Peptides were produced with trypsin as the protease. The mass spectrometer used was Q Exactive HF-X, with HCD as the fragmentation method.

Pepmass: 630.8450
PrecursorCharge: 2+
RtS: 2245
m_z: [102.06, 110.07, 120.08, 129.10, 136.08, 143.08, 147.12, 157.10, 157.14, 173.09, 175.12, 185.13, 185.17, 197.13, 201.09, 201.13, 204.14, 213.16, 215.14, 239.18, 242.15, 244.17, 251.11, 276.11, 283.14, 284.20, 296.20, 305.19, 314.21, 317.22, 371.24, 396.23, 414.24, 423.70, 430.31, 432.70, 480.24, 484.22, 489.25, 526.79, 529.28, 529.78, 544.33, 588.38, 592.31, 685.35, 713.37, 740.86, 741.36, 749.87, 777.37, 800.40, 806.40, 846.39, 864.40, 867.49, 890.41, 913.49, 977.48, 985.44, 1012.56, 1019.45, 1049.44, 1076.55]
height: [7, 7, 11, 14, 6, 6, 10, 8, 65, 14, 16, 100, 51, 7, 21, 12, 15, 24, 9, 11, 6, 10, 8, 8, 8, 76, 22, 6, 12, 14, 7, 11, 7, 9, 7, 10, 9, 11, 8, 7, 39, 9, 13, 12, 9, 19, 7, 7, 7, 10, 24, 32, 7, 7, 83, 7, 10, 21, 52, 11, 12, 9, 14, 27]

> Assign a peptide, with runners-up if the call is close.
AIVLSM(+15.99)TPQER (confident)

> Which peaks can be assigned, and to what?
102.06 imm E, 157.14 a2, 175.12 y1, 185.13 b2, 185.17 int IV-CO, 201.13 int LS, 213.16 int IV, 284.20 b3, 423.70 y7-H2O++, 432.70 y7++, 480.24 y8-H2O++, 489.25 y8++, 529.28 y4, 529.78 y9-H2O++, 713.37 y6-CH4SO, 777.37 y6, 800.40 y7-CH4SO, 846.39 y7-H2O, 864.40 y7, 913.49 y8-CH4SO, 977.48 y8, 1012.56 y9-CH4SO, 1076.55 y9

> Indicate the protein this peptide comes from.
Signal recognition particle protein (ffh, A0AAW9K3P2, Carnobacterium maltaromaticum), residues 378 to 388.